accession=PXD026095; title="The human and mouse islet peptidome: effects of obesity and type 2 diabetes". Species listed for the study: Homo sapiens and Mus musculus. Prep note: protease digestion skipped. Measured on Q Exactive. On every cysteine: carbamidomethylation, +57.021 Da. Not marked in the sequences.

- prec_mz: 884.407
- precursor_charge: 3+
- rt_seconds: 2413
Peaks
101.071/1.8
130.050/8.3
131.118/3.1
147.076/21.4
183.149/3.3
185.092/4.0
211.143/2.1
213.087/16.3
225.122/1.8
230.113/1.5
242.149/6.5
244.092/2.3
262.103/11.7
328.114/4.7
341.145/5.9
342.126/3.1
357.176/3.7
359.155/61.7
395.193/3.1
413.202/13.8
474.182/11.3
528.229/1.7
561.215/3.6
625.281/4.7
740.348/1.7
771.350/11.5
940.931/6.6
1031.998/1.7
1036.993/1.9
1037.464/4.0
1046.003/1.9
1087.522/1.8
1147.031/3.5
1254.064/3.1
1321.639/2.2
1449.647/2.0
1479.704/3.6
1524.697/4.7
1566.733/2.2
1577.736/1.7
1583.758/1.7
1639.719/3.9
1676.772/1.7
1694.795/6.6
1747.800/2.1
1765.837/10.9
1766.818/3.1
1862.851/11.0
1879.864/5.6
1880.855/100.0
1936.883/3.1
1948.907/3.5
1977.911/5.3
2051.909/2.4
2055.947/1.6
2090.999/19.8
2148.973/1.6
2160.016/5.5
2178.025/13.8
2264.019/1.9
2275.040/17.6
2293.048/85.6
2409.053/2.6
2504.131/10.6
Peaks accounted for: b17 1880.86; b21 2293.05; y3 359.16; y1 147.08; b19 2091.00; b21-H2O 2275.04; int(DP) 213.09; int(DPLS) 413.20; b20 2178.03; y2 262.10; y7 771.35; y4 474.18; b17-H2O 1862.85; b16 1765.84; y1-NH3 130.05; b15 1694.80; b17^2 940.93; b2 242.15; y3-H2O 341.15; b20-H2O 2160.02; b18 1977.91; int(DPD) 328.11; int(PLSDPD) 625.28; int(DP-CO) 185.09; b3 357.18; b13 1479.70; y5 561.22; b21^2 1147.03; int(PL-CO) 183.15; y3-NH3 342.13; y2-H2O 244.09; b14 1566.73; b11 1321.64; int(PL) 211.14; b19-H2O^2 1036.99; b19^2 1046.00; b2-NH3 225.12; Imm-Q 101.07; b15-H2O 1676.77
Best candidate: LQDTEEKSRSFSASQADPLSDPDQ - firm
Monoisotopic mass: 2650.1994 Da
Explained intensity: 87%
Bonds covered: 14 of 23
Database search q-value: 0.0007
Protein match: Pro-glucagon (GCG, P01275)
Residues: 23-46
Organism: Homo sapiens
Neutral mass: 2650.199 Da
Stretches of unproven order: L1-Q2, T4-F11, S12-A13